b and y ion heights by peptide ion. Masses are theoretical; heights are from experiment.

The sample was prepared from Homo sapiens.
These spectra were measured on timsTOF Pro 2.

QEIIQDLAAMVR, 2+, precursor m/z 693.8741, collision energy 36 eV
mz 258.1085 i 32 annotation b2
mz 371.1925 i 81 annotation b3
mz 405.2278 i 49 annotation y3
mz 476.2650 i 53 annotation y4
mz 484.2766 i 41 annotation b4
mz 547.3021 i 88 annotation y5
mz 612.3351 i 6 annotation b5
mz 660.3862 i 74 annotation y6
mz 727.3621 i 38 annotation b6
mz 775.4131 i 78 annotation y7
mz 903.4717 i 100 annotation y8
mz 911.4833 i 22 annotation b8
mz 982.5204 i 26 annotation b9
mz 1016.5557 i 74 annotation y9
mz 1129.6398 i 17 annotation y10
mz 1258.6824 i 42 annotation y11

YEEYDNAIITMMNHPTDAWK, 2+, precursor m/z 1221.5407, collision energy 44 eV
mz 333.1921 i 47 annotation y2
mz 404.2292 i 78 annotation y3
mz 422.1558 i 100 annotation b3
mz 519.2562 i 54 annotation y4
mz 700.2461 i 49 annotation b5
mz 717.3566 i 70 annotation y6
mz 998.4102 i 42 annotation b8
mz 1099.4989 i 49 annotation y9

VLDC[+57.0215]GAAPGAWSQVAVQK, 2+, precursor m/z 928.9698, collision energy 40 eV
mz 275.1714 i 100 annotation y2
mz 328.1867 i 18 annotation b3
mz 374.2398 i 22 annotation y3
mz 445.2769 i 36 annotation y4
mz 544.3453 i 38 annotation y5
mz 545.2388 i 64 annotation b5
mz 616.2759 i 30 annotation b6
mz 687.3130 i 48 annotation b7
mz 759.4359 i 23 annotation y7
mz 912.4244 i 31 annotation b10
mz 945.5153 i 48 annotation y8
mz 1073.5739 i 32 annotation y10
mz 1170.6266 i 43 annotation y11
mz 1241.6637 i 30 annotation y12

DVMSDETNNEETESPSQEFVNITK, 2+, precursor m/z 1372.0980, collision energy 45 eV
mz 475.2875 i 20 annotation y4
mz 574.3559 i 100 annotation y5
mz 721.4243 i 51 annotation y6
mz 1065.5575 i 23 annotation y9
mz 1162.6102 i 65 annotation y10
mz 1249.6423 i 56 annotation y11
mz 1378.6849 i 23 annotation y12

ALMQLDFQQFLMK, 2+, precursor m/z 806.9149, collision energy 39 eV
mz 278.1533 i 46 annotation y2
mz 316.1689 i 28 annotation b3
mz 391.2374 i 31 annotation y3
mz 444.2275 i 34 annotation b4
mz 538.3058 i 40 annotation y4
mz 557.3116 i 22 annotation b5
mz 666.3643 i 56 annotation y5
mz 794.4229 i 20 annotation y6
mz 941.4913 i 63 annotation y7
mz 1056.5183 i 100 annotation y8
mz 1075.5240 i 33 annotation b9
mz 1169.6023 i 48 annotation y9
mz 1297.6609 i 49 annotation y10

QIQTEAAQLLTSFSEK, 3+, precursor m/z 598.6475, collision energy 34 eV
mz 276.1554 i 61 annotation y2
mz 363.1874 i 20 annotation y3
mz 597.2878 i 100 annotation y5
mz 600.2988 i 39 annotation b5
mz 671.3359 i 48 annotation b6
mz 698.3356 i 80 annotation y6
mz 742.3730 i 35 annotation b7
mz 811.4196 i 48 annotation y7
mz 870.4316 i 20 annotation b8
mz 924.5037 i 46 annotation y8
mz 983.5156 i 32 annotation b9

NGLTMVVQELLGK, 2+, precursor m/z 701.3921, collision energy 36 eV
mz 285.1557 i 10 annotation b3
mz 317.2183 i 68 annotation y3
mz 386.2034 i 100 annotation b4
mz 430.3024 i 8 annotation y4
mz 517.2439 i 19 annotation b5
mz 559.3450 i 37 annotation y5
mz 616.3123 i 21 annotation b6
mz 687.4036 i 54 annotation y6
mz 715.3807 i 20 annotation b7
mz 786.4720 i 50 annotation y7
mz 885.5404 i 8 annotation y8
mz 1016.5809 i 88 annotation y9
mz 1117.6285 i 47 annotation y10
mz 1287.7341 i 32 annotation y12

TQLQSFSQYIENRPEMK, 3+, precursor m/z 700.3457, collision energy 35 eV
mz 343.1976 i 87 annotation b3
mz 407.1959 i 82 annotation y3
mz 504.2487 i 45 annotation y4
mz 508.7633 i 82 annotation y8²⁺
mz 590.2950 i 44 annotation y9²⁺
mz 654.3243 i 56 annotation y10²⁺
mz 660.3497 i 41 annotation y5
mz 697.8403 i 58 annotation y11²⁺
mz 705.3566 i 7 annotation b6
mz 771.3745 i 86 annotation y12²⁺
mz 774.3927 i 36 annotation y6
mz 814.8905 i 100 annotation y13²⁺
mz 878.9198 i 55 annotation y14²⁺
mz 903.4353 i 39 annotation y7
mz 920.4472 i 52 annotation b8
mz 935.4618 i 53 annotation y15²⁺
mz 1016.5193 i 59 annotation y8
mz 1179.5826 i 31 annotation y9
mz 1307.6412 i 47 annotation y10
mz 1394.6732 i 16 annotation y11

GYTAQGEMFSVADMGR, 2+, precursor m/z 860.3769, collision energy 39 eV
mz 232.1404 i 62 annotation y2
mz 322.1397 i 59 annotation b3
mz 478.2079 i 39 annotation y4
mz 521.2354 i 16 annotation b5
mz 549.2449 i 7 annotation y5
mz 648.3134 i 40 annotation y6
mz 707.2995 i 100 annotation b7
mz 735.3454 i 32 annotation y7
mz 882.4138 i 20 annotation y8
mz 985.4084 i 8 annotation b9
mz 1013.4543 i 61 annotation y9
mz 1072.4404 i 23 annotation b10
mz 1142.4969 i 17 annotation y10
mz 1199.5183 i 72 annotation y11
mz 1327.5769 i 44 annotation y12

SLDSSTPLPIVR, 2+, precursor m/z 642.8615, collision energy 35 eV
mz 274.1874 i 85 annotation y2
mz 316.1503 i 62 annotation b3
mz 403.1823 i 42 annotation b4
mz 484.3242 i 84 annotation y4
mz 694.4610 i 100 annotation y6
mz 795.5087 i 44 annotation y7
mz 882.5407 i 92 annotation y8
mz 969.5728 i 21 annotation y9
mz 1084.5997 i 38 annotation y10